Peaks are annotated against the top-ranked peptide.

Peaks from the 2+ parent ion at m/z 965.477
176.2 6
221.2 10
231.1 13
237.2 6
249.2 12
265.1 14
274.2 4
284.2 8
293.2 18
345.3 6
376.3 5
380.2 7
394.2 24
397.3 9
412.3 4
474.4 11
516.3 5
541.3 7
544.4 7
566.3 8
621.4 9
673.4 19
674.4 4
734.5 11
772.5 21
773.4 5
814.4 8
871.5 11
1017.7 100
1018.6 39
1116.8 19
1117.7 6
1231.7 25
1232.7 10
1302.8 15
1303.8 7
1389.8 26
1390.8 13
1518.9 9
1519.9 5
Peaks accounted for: 345.3 -> y3+, 474.4 -> y4+, 621.4 -> y5+, 734.5 -> y6+, 1017.7 -> y9+, 1116.8 -> y10+, 1231.7 -> y11+, 1302.8 -> y12+, 1389.8 -> y13+, 1518.9 -> y14+, 249.2 -> b2+, 412.3 -> b3+, 541.3 -> b4+, 814.4 -> b7+, 231.1 -> b2-H2O+, 394.2 -> b3-H2O+, 221.2 -> a2+, 1018.6 -> y9+ iso1, 1117.7 -> y10+ iso1, 1232.7 -> y11+ iso1, 1303.8 -> y12+ iso1, 1390.8 -> y13+ iso1, 1519.9 -> y14+ iso1
Interpretation: FTYESADVPADLFEVVK (prob. 0.99)
Molecular formula: C90H132N18O29
Theoretical neutral mass: 1928.9408 Da
Explained intensity: 71%
Backbone bonds with an ion: 11 of 16
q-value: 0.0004
Protein: Polyribonucleotide nucleotidyltransferase (pnp, B8I2R5)
Location: 229-245
Protein's organism: Ruminiclostridium cellulolyticum
Observed mass: 1928.939 Da
Order not fixed by the main ion series: F1-T2, P9-D11, V15-K17

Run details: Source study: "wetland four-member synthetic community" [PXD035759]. The sample: organism: Ruminiclostridium cellulolyticum + Desulfovibrio vulgaris + Methanospirillum hungatei + Methanosaeta concilii; strain: H10 + Hildenborough + JF-1 + GP6; material: cells (quad-culture cell pellet); medium: modified VM medium with 10 g/L cellulose. Proteolysis: trypsin. Fragment spectra were generated by HCD and measured on LTQ Orbitrap Elite. Fragments were measured at unit resolution, so match them within 0.5 m/z.